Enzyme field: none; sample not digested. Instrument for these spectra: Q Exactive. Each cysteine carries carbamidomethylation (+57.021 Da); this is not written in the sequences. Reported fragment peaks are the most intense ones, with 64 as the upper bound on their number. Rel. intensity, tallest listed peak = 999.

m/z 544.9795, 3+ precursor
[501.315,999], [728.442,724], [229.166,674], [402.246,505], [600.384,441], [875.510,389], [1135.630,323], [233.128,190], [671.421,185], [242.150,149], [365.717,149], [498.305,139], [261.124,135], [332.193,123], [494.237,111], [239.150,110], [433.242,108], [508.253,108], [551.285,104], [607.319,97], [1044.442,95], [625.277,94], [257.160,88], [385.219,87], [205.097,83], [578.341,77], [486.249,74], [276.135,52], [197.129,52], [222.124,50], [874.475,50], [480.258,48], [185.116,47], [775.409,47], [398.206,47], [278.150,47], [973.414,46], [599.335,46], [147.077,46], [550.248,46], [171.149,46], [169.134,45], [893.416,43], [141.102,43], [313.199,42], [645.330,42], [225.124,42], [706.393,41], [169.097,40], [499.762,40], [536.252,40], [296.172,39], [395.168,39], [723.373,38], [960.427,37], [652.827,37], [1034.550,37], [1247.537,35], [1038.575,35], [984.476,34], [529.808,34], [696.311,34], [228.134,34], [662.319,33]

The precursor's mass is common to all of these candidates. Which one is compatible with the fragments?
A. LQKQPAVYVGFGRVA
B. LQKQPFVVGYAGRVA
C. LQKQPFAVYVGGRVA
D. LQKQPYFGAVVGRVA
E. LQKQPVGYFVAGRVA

D - LQKQPYFGAVVGRVA.

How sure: 0.99
Explained peaks:
- y5, 501.32
- y8, 728.44
- internal QK-CO, 229.17
- y4, 402.25
- y6, 600.38
- y9, 875.51
- y11, 1135.63
- internal PY-CO, 233.13
- y7, 671.42
- b2, 242.15
- b4, 498.31
- internal PY, 261.12
- internal QK, 257.16
- y4-NH3, 385.22
- internal FG, 205.10
- internal FGA, 276.14
- internal VGR, 313.20
- b2-NH3, 225.12
- internal QPYF, 536.25
- y10, 1038.58
- internal GAV, 228.13